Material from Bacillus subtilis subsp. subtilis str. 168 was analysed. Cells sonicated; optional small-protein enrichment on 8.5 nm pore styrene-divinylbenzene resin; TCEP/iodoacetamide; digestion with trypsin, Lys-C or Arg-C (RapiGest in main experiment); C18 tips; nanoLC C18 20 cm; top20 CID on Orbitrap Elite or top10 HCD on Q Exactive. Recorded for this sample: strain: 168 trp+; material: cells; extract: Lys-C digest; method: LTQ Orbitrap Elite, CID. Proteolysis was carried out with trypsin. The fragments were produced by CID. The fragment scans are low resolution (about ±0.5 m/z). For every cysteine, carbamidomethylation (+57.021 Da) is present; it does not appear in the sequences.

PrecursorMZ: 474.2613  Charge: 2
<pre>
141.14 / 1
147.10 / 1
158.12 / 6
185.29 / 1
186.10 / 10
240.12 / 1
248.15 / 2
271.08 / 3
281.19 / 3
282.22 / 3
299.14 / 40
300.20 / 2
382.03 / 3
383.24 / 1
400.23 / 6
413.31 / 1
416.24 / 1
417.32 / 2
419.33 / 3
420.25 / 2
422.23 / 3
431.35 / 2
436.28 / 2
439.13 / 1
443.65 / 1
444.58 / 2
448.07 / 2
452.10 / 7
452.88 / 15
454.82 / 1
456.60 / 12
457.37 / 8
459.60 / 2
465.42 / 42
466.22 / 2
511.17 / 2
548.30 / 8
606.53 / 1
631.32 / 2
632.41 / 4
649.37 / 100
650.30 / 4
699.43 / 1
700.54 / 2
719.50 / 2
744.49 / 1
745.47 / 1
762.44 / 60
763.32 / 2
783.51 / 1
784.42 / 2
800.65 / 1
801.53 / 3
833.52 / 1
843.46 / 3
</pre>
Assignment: NAITEK[+43.0058]TK
P(correct): 90%
Mods: carbamylation on K6 | Formula: C39H70N12O15 | Monoisotopic mass: 946.5084 Da | Intensity explained: 75% | Bond coverage: 5 of 7 | Source protein: Aspartate aminotransferase (aspB, P53001) | Protein positions: 158-165 | Order not fixed by the main ion series: N1-A2, K6-T7
Peak annotations:
419.33 → y3 +K[+43.0058]TK
548.30 → y4 +E
649.37 → y5 +T
762.44 → y6 +I
186.10 → b2 +NA
299.14 → b3 +I
400.23 → b4 +T
801.53 → b7 +EK[+43.0058]T
632.41 → y5-NH3
281.19 → b3-H2O
282.22 → b3-NH3
511.17 → b5-H2O
158.12 → a2
271.08 → a3
465.42 → precursor-H2O²⁺
650.30 → y5+i
763.32 → y6+i